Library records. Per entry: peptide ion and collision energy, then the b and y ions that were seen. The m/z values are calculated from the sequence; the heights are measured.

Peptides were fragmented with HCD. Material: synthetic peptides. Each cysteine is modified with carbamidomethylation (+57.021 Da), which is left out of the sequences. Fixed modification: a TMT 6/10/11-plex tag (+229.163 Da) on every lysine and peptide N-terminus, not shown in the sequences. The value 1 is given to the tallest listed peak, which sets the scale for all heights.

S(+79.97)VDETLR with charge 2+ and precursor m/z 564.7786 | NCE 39
175.119 / 1.00 (y(1))
288.203 / 0.09 (y(2))
389.251 / 0.18 (y(3))
397.169 / 0.07 (b(1))
518.293 / 0.38 (y(4))
611.264 / 0.10 (b(3))
633.320 / 0.08 (y(5))
732.389 / 0.07 (y(6))
740.307 / 0.06 (b(4))

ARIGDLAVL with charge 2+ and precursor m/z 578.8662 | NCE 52
132.102 / 0.03 (y(1))
231.170 / 0.03 (y(2))
301.207 / 0.07 (b(1))
314.211 / 0.03 (b(4)++)
371.724 / 1.00 (b(5)++)
415.292 / 0.06 (y(4))
428.266 / 0.03 (b(6)++)
428.766 / 0.01 (y(8)++)
457.308 / 0.03 (b(2))
627.414 / 0.03 (b(4))
700.424 / 0.02 (y(7))
742.441 / 0.28 (b(5))
855.525 / 0.04 (b(6))
856.525 / 0.01 (y(8))

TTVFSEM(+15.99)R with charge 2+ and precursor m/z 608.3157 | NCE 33
175.119 / 0.71 (y(1))
322.154 / 1.00 (y(2))
331.218 / 0.41 (b(1))
432.266 / 0.20 (b(2))
531.334 / 0.49 (b(3))
538.229 / 0.04 (y(4))
678.402 / 0.37 (b(4))
685.297 / 0.06 (y(5))
765.434 / 0.24 (b(5))
784.366 / 0.04 (y(6))
885.413 / 0.08 (y(7))
894.477 / 0.92 (b(6))
1041.512 / 0.06 (b(7))

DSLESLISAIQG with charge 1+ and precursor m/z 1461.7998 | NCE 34
204.098 / 0.03 (y(2))
317.182 / 0.01 (y(3))
345.197 / 0.27 (b(1))
432.229 / 0.23 (b(2))
545.313 / 0.26 (b(3))
674.356 / 0.61 (b(4))
761.388 / 0.96 (b(5))
874.472 / 1.00 (b(6))
987.556 / 0.66 (b(7))
1030.578 / 0.02 (y(10))
1074.588 / 0.43 (b(8))
1117.610 / 0.04 (y(11))
1145.625 / 0.23 (b(9))
1258.709 / 0.15 (b(10))
1386.768 / 0.03 (b(11))

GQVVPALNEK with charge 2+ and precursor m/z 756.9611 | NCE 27
287.192 / 0.05 (b(1))
376.276 / 0.17 (y(1))
415.250 / 0.16 (b(2))
450.771 / 0.03 (y(6)++)
505.318 / 0.05 (y(2))
514.319 / 0.34 (b(3))
613.387 / 0.87 (b(4))
619.361 / 0.11 (y(3))
732.445 / 0.04 (y(4))
781.477 / 0.05 (b(6))
803.482 / 0.03 (y(5))
894.561 / 0.05 (b(7))
900.535 / 1.00 (y(6))
999.604 / 0.21 (y(7))
1008.604 / 0.05 (b(8))
1098.672 / 0.08 (y(8))
1137.646 / 0.11 (b(9))
1226.731 / 0.03 (y(9))

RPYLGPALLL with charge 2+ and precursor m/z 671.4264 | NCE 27
245.186 / 0.10 (y(2))
386.271 / 0.04 (b(1))
457.276 / 0.02 (b(6)++)
492.795 / 0.09 (b(7)++)
526.360 / 0.01 (y(5))
549.337 / 0.61 (b(8)++)
583.381 / 0.02 (y(6))
605.879 / 1.00 (b(9)++)
759.471 / 0.02 (b(4))
816.493 / 0.02 (b(5))
956.582 / 0.02 (y(9))
984.583 / 0.03 (b(7))
1097.667 / 0.07 (b(8))

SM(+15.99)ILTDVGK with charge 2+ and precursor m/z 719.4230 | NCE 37
317.202 / 0.42 (b(1))
376.276 / 0.24 (y(1))
433.297 / 0.57 (y(2))
464.238 / 0.20 (b(2))
532.366 / 1.00 (y(3))
577.322 / 0.12 (b(3))
647.393 / 0.39 (y(4))
690.406 / 0.11 (b(4))
748.440 / 0.56 (y(5))
791.453 / 0.04 (b(5))
861.524 / 0.43 (y(6))
906.480 / 0.19 (b(6))
974.608 / 0.17 (y(7))
1005.549 / 0.04 (b(7))
1062.570 / 0.02 (b(8))
1121.644 / 0.01 (y(8))

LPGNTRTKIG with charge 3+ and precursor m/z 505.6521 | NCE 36
189.123 / 0.03 (y(2))
343.254 / 0.45 (b(1))
402.269 / 0.01 (y(5)++)
434.764 / 0.08 (b(6)++)
452.793 / 0.04 (y(6)++)
485.288 / 0.03 (b(7)++)
497.328 / 0.09 (b(3))
538.325 / 0.02 (y(8)++)
546.381 / 0.12 (y(3))
586.851 / 1.00 (y(9)++)
611.371 / 0.12 (b(4))
647.429 / 0.18 (y(4))
712.419 / 0.03 (b(5))
1018.621 / 0.04 (y(7))
1172.695 / 0.01 (y(9))

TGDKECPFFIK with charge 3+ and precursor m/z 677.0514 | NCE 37
331.218 / 0.13 (b(1))
376.276 / 1.00 (y(1))
388.239 / 0.05 (b(2))
430.766 / 0.08 (b(4)++)
440.778 / 0.04 (y(5)++)
489.360 / 0.58 (y(2))
495.287 / 0.42 (b(5)++)
503.266 / 0.83 (b(3))
575.302 / 0.70 (b(6)++)
623.829 / 0.13 (b(7)++)
636.428 / 0.61 (y(3))
697.363 / 0.75 (b(8)++)
763.944 / 0.47 (y(8)++)
770.897 / 0.61 (b(9)++)
783.497 / 0.21 (y(4))
827.439 / 0.22 (b(10)++)
849.968 / 0.18 (y(10)++)
880.549 / 0.73 (y(5))
989.567 / 0.13 (b(5))
1040.580 / 0.26 (y(6))
1149.597 / 0.07 (b(6))
1169.623 / 0.12 (y(7))
1540.787 / 0.09 (b(9))